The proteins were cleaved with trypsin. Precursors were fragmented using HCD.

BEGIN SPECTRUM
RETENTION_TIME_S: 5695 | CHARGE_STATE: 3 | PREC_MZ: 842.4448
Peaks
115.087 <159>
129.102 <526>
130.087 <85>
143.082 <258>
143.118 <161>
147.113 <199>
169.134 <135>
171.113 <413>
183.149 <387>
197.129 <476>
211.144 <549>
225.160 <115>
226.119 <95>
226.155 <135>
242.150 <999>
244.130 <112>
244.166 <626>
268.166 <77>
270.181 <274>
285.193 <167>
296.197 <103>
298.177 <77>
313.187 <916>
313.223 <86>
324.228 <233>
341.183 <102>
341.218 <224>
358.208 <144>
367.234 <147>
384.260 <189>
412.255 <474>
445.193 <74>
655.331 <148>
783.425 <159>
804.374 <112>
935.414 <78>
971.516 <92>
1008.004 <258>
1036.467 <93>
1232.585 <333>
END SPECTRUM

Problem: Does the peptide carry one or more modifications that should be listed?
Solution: No.

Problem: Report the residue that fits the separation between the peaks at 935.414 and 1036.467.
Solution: Peak-to-peak difference 101.053; matches threonine (T), residue mass 101.048.

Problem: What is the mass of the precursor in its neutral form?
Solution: (m/z − 1.00728) × 3 = 2524.313 Da.

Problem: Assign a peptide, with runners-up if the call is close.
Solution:
1. AAVAVVPLLSEDKPVTMSETENPK 99%

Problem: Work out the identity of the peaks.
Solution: 115.087: a2, 129.102: y1-H2O, 130.087: y1-NH3, 143.082: b2, 143.118: internal AV-CO, 147.113: y1, 169.134: internal VP-CO, 171.113: internal AV, 183.149: internal PL-CO, 197.129: internal VP, 211.144: internal PL, 226.155: y2-H2O, 242.150: b3, 244.130: y4++, 244.166: y2, 270.181: internal VAV, 285.193: a4, 296.197: internal VVP, 298.177: internal PVT, 313.187: b4, 324.228: internal PLL, 341.183: y3-NH3, 341.218: internal AVAV, 358.208: y3, 367.234: internal AVVP, 384.260: a5, 412.255: b5, 445.193: internal LSED, 655.331: internal PLLSED, 804.374: y7, 935.414: y8, 1008.004: y18++, 1036.467: y9, 1232.585: y11

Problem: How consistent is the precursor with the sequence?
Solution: That is an error of +1.2 ppm, since the calculated m/z is 842.4438.

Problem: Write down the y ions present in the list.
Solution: y1, y2, y3, y4, y7, y8, y9, y11 and y18.

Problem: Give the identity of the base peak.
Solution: The peak at m/z 242.150 belongs to b3, i.e. the first 3 residues (AAV), charge 1+.

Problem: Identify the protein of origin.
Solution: Zinc finger CCCH domain-containing protein 11A (Zc3h11a, Q6NZF1), residues 682 to 705.